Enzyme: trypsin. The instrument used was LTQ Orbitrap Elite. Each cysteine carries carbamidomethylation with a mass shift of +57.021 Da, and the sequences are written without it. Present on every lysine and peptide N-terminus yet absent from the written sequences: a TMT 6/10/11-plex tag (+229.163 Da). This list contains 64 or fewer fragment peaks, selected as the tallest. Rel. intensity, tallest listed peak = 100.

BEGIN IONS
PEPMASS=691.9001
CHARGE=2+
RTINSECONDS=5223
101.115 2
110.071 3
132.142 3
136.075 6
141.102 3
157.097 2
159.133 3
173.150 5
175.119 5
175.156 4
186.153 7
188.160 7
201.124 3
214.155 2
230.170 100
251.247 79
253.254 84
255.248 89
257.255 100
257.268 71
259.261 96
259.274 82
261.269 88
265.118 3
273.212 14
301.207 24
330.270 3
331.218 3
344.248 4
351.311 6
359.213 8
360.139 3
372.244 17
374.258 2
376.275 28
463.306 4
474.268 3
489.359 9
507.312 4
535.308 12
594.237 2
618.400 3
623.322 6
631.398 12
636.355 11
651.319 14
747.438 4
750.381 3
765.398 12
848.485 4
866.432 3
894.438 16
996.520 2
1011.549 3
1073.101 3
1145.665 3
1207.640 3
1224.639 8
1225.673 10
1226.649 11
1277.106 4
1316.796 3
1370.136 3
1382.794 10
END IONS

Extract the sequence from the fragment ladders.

Precursor m/z 691.9001, charge 2+, neutral mass 1381.786 Da.

y ladder from the C-terminus, baseline water + proton = 19.018:
y1 376.275: +357.257 = K(+229.16)
y2 489.359: +113.084 = L/I
y3 618.400: +129.041 = E
y4 747.438: +129.038 = E
y5 848.485: +101.047 = T
y6 1011.549: +163.064 = Y
Beyond the last y ion, up to the whole peptide (MH+): 371.24 = possibly A + A, after taking off the terminal +229.16

b ladder, read from the N-terminal end, beginning with a proton (1.007):
b1 301.207: +300.200 = A with the terminal +229.16
b2 372.244: +71.037 = A
b3 535.308: +163.064 = Y
b4 636.355: +101.047 = T
b5 765.398: +129.043 = E
b6 894.438: +129.040 = E
Between the last b ion and the whole peptide (MH+ - H2O): 470.34 = possibly K(+229.16) + L/I

Match = AAYTEEIK, mass (calc.) = 1381.786 Da. The steps do not tell L from I, so the letters chosen there are not shown by the ladders.

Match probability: 0.99
Identified fragments: y1 +K = 376.275, y2 +I = 489.359, y3 +E = 618.400, y4 +E = 747.438, y5 +T = 848.485, y6 +Y = 1011.549, b1 +A = 301.207, b2 +A = 372.244, b3 +Y = 535.308, b4 +T = 636.355, b5 +E = 765.398, b6 +E = 894.438, a1 = 273.212, a2 = 344.248, a3 = 507.312, p = 1382.794, immonium Y = 136.075, intact tag = 230.170